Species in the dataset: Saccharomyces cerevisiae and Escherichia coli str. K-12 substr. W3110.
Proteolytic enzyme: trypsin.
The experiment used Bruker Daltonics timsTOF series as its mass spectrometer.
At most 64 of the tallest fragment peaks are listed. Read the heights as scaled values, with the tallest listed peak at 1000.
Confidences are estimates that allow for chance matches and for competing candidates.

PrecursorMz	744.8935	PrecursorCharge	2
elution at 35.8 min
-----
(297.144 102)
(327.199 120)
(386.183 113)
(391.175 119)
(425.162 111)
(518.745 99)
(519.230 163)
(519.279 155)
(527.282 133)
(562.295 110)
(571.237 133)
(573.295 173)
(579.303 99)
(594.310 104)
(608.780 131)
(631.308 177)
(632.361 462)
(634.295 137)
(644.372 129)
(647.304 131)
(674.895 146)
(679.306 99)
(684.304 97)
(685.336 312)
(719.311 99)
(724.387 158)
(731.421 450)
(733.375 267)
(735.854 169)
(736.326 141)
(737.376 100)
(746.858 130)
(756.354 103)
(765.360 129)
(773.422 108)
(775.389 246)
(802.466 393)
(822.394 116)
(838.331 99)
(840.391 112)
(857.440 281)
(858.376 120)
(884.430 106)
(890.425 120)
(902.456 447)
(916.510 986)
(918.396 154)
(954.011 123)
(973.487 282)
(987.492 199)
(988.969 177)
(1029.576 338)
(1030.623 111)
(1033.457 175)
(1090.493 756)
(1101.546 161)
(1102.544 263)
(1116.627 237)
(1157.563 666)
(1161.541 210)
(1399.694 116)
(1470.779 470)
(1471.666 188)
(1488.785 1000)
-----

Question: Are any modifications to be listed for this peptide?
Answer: No, none to report.

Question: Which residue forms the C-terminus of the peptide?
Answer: Lysine, written K.

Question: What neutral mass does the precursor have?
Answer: 1487.772 Da, which is the difference m/z − 1.00728 multiplied by 2.

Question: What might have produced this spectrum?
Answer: VGTDSINAVLETAAK
Est. probability: 0.99

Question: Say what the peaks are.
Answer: 519.279: y5; 632.361: y6; 731.421: y7; 802.466: y8; 916.510: y9; 1029.576: y10; 1116.627: y11; 573.295: b6; 857.440: b9; 1488.785: p

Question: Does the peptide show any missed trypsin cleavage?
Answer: No site was missed.

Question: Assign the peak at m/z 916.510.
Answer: m/z 916.510 is identified as y9, representing the last 9 residues (NAVLETAAK), charge 1+.

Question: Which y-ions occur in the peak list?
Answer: y5, y6, y7, y8, y9, y10 and y11.